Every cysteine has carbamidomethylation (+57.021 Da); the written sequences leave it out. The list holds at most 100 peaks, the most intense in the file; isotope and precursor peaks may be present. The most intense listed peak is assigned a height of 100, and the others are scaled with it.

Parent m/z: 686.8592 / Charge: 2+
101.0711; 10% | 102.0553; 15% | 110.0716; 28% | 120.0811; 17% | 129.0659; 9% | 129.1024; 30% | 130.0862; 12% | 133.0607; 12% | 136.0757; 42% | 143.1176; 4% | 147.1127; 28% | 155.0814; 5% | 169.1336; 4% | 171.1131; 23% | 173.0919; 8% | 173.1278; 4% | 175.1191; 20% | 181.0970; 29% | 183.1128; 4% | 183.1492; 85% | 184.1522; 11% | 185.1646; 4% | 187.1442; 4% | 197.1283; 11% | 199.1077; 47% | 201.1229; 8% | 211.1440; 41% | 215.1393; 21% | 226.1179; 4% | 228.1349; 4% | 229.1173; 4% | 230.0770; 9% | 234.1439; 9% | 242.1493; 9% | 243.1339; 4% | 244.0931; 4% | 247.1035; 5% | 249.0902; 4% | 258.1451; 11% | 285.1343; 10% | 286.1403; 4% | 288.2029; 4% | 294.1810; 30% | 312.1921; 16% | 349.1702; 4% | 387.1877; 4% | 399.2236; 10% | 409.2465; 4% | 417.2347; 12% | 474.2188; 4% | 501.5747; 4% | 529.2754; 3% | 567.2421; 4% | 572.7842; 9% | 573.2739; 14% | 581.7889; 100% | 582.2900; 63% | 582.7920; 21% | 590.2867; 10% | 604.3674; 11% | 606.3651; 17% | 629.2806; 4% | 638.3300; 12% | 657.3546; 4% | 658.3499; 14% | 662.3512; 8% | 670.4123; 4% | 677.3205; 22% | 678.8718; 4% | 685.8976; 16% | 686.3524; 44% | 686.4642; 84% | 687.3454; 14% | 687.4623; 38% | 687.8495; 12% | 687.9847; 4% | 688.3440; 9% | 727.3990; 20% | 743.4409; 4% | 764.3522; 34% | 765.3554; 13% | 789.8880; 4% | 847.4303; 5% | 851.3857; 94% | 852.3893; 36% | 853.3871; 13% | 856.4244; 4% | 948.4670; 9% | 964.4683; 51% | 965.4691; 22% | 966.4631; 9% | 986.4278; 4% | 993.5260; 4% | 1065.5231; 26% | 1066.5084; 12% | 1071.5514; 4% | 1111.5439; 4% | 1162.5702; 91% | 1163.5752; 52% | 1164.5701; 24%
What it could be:
  PLPTISSSAENTR, 0.99
Elemental formula: C57H97N17O22
Intensity explained: 60%
Bonds covered: 9 of 12
From protein: Lamina-associated polypeptide 2, isoform alpha (TMPO, P42166)
Location: 161-173
Organism: Homo sapiens
Stretches of unproven order: A9-T12
What each peak is:
ion	m/z
y(11) 2+	581.7889
y(8)	851.3857
y(11)	1162.5702
a(2)	183.1492
y(11) 2+ 13C	582.2900
y(11) 13C	1163.5752
y(9)	964.4683
internal PT	199.1077
b(2)	211.1440
y(8) 13C	852.3893
y(7)	764.3522
internal LPT-H2O	294.1810
internal PT-H2O	181.0970
y(10)	1065.5231
y(11) 13C2	1164.5701
internal PT-CO	171.1131
y(6)	677.3205
y(9) 13C	965.4691
y(11) 2+ 13C2	582.7920
internal TI	215.1393
y(1)	175.1191
internal LPT	312.1921
imm. E	102.0553
y(8) 13C2	853.3871
y(7) 13C	765.3554
y(12) 2+	638.3300
internal TI-H2O	197.1283
a(2) 13C	184.1522
y(5)	590.2867
internal PTIS	399.2236
y(11)-H2O 2+	572.7842
internal IS	201.1229
internal TI-CO	187.1442
internal EN	244.0931
b(4)	409.2465
internal IS-CO	173.1278
internal IS-H2O	183.1128

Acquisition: The sample was sourced from Homo sapiens. Sample conditions: material: cell line; strain: OVISE. Fragmentation was carried out by HCD.